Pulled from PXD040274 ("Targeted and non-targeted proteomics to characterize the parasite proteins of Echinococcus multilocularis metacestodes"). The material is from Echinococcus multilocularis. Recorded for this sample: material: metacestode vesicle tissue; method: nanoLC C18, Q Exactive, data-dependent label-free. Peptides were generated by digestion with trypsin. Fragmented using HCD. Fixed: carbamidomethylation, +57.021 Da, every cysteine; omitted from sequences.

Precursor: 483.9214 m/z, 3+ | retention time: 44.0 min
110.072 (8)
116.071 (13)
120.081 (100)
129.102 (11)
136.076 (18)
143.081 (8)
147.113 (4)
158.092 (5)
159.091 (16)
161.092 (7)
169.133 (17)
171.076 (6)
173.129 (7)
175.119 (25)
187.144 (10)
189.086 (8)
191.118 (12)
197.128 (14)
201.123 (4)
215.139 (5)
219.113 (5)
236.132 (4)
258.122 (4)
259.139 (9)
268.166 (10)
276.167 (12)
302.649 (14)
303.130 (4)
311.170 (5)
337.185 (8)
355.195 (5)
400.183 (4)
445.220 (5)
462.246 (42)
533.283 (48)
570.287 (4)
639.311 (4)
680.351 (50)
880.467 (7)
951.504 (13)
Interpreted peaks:
* 175.119 = y1
* 276.167 = y2
* 462.246 = y3
* 533.283 = y4
* 680.351 = y5
* 880.467 = y7
* 951.504 = y8
* 189.086 = b2
* 303.130 = b3
* 400.183 = b4
* 570.287 = b6
* 158.092 = y1-17
* 259.139 = y2-17
* 445.220 = y3-17
* 171.076 = b2-18
* 639.311 = b7-18
* 161.092 = a2
* 169.133 = int(PV-28)
* 173.129 = int(SI-28)
* 191.118 = int(FA-28)
* 197.128 = int(PV)
* 201.123 = int(SI)
* 219.113 = int(FA)
* 258.122 = int(AW)
* 268.166 = int(PVA)
* 311.170 = int(NPV)
* 355.195 = int(PVAS)
* 120.081 = imm. F
* 159.091 = imm. W
Match: STNPVASIFAWTR (confidence 0.99)
Mods: none
Error: +0.8 ppm
Intensity explained: 82%
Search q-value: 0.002
Protein match: Isocitrate dehydrogenase [NADP] (EmuJ_001068500, A0A068YDW6)
Residues: 336-348
Protein's organism: Echinococcus multilocularis
Observed mass: 1448.742 Da
Peptide ends: one end was not made by the enzyme
Residues whose order the peaks leave open: S1-T2, S7-I8